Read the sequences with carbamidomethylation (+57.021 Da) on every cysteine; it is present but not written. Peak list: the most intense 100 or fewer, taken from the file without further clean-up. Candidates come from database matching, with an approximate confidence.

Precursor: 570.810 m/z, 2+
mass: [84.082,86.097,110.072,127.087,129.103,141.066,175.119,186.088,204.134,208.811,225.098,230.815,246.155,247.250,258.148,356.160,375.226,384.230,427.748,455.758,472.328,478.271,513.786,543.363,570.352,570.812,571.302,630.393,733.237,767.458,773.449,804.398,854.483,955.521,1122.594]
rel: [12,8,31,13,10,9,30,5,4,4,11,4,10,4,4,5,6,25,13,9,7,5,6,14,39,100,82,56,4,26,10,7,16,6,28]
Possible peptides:
1. GGATSHSAIIAR - 0.99
Modifications: none | Chemical formula: C47H81N17O16 | Theoretical neutral mass: 1139.6047 Da | Intensity explained: 61% | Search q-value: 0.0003 | Precursor neutral mass: 1139.605 Da | Residues the ladder does not order: none
Ions assigned:
m/z 86.097: imm(L/I)
m/z 110.072: imm(H)
m/z 175.119: y1+
m/z 186.088: b3+
m/z 225.098: int SH
m/z 246.155: y2+
m/z 356.160: b5-H2O+
m/z 375.226: y7-H2O++
m/z 384.230: y7++
m/z 427.748: y8++
m/z 472.328: y4+
m/z 478.271: y9++
m/z 513.786: y10++
m/z 543.363: y5+
m/z 570.812: precursor++
m/z 630.393: y6+
m/z 767.458: y7+
m/z 854.483: y8+
m/z 955.521: y9+

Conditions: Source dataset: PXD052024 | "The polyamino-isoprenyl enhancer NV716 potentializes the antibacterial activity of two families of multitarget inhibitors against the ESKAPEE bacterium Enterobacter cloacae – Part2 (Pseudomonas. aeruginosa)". Material from Pseudomonas aeruginosa BWHPSA046 was analysed. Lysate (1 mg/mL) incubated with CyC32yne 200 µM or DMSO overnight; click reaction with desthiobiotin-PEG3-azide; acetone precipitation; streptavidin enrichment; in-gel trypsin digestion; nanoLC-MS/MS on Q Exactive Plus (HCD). Conditions of this sample: strain: PAO1; material: total cell lysate; extract: streptavidin enrichment of desthiobiotin-clicked proteins. Protein digestion was performed with trypsin. Mass spectrometer: Q Exactive Plus. Fragment peaks have been charge-reduced to 1+ wherever their charge could be determined.